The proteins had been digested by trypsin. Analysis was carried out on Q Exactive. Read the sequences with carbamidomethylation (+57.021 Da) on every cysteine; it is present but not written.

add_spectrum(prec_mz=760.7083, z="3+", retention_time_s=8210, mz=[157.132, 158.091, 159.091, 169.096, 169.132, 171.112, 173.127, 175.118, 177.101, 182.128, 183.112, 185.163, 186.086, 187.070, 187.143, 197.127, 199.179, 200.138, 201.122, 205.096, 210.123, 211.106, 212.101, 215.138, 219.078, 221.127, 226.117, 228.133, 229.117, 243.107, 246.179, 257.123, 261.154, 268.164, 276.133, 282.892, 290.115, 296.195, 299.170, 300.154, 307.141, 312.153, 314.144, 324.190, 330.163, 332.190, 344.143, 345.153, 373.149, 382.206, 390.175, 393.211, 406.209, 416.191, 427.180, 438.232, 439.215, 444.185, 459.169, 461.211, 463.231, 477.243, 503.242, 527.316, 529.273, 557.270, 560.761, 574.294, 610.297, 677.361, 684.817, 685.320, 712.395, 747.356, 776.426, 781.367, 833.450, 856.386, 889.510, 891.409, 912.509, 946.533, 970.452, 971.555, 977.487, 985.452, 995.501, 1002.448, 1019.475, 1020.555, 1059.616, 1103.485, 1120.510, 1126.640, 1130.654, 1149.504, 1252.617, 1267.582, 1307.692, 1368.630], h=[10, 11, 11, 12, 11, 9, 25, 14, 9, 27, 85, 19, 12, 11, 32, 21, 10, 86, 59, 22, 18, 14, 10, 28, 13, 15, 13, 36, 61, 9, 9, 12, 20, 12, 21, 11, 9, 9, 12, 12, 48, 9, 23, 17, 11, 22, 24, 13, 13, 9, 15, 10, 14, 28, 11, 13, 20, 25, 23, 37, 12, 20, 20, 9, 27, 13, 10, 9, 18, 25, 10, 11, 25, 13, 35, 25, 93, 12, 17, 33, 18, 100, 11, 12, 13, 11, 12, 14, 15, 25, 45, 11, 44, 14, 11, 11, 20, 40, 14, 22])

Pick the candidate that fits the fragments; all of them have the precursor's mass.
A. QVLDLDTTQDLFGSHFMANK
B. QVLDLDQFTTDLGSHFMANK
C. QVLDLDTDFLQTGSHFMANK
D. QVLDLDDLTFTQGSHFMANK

D, i.e. QVLDLDDLTFTQGSHFMANK. b and y ions that find a matching peak: 9 for A, 9 for B, 11 for C and 14 for D.

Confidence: fairly confident
Marked peaks: y2 261.154; y3 332.190; y4 463.231; y5 610.297; y6 747.356; y8 891.409; y9 1019.475; y10 1120.510; y10²⁺ 560.761; y11 1267.582; y12 1368.630; y12²⁺ 684.817; y15²⁺ 856.386; b2 228.133; y9-NH3 1002.448; y10-NH3 1103.485; b2-H2O 210.123; b2-NH3 211.106; b3-NH3 324.190; b4-H2O 438.232; b4-NH3 439.215; b7-H2O 781.367; b9-H2O 995.501; a2 200.138; internal DLT-H2O 312.153; internal DLT 330.163; internal DLD 344.143; internal DLDD 459.169; y12²⁺+i 685.320